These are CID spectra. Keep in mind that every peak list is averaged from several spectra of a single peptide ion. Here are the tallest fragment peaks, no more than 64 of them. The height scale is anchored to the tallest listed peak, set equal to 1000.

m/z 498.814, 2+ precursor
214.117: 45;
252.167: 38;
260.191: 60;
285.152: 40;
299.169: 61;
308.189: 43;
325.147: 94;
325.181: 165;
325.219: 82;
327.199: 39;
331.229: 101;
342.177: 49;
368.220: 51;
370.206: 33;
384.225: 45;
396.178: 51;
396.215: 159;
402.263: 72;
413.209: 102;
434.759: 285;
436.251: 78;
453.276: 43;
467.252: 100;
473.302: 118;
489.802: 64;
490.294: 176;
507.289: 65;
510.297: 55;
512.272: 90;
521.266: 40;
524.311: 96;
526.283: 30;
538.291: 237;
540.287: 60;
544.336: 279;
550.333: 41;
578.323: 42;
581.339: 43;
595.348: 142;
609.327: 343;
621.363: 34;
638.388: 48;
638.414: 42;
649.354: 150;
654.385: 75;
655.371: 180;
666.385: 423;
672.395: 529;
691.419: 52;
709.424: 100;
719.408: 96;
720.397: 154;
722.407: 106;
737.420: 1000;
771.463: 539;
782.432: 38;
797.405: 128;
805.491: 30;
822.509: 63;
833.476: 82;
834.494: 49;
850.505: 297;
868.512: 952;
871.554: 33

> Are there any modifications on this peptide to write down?
None to report.

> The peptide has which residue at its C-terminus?
Lysine, i.e. K.

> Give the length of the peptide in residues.
Number of residues: 10.

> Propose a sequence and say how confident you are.
1. KPVQAAAAIK (99%)

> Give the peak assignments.
260.191 y2, 331.229 y3, 402.263 y4, 473.302 y5, 544.336 y6, 672.395 y7, 771.463 y8, 868.512 y9, 434.759 y9²⁺, 325.219 b3, 453.276 b4, 524.311 b5, 595.348 b6, 666.385 b7, 737.420 b8, 850.505 b9, 655.371 y7-NH3, 308.189 b3-NH3, 436.251 b4-NH3, 507.289 b5-NH3, 578.323 b6-NH3, 649.354 b7-NH3, 325.181 b7-NH3²⁺, 719.408 b8-H2O, 720.397 b8-NH3, 833.476 b9-NH3, 638.388 a7, 709.424 a8, 822.509 a9, 489.802 precursor-H2O²⁺, 490.294 precursor-NH3²⁺, 214.117 int AAA, 285.152 int AAAA, 299.169 int VQA, 327.199 int AAAI, 342.177 int QAAA, 370.206 int VQAA, 396.215 int PVQA, 467.252 int PVQAA, 538.291 int PVQAAA

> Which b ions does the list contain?
b3, b4, b5, b6, b7, b8 and b9.

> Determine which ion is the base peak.
The peak at m/z 737.420 comes from b8, that is, the first 8 residues (KPVQAAAA), charge 1+.

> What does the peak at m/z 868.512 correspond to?
The identity of the m/z 868.512 peak is y9: the last 9 residues (PVQAAAAIK), charge 1+.

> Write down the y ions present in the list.
y2, y3, y4, y5, y6, y7, y8 and y9.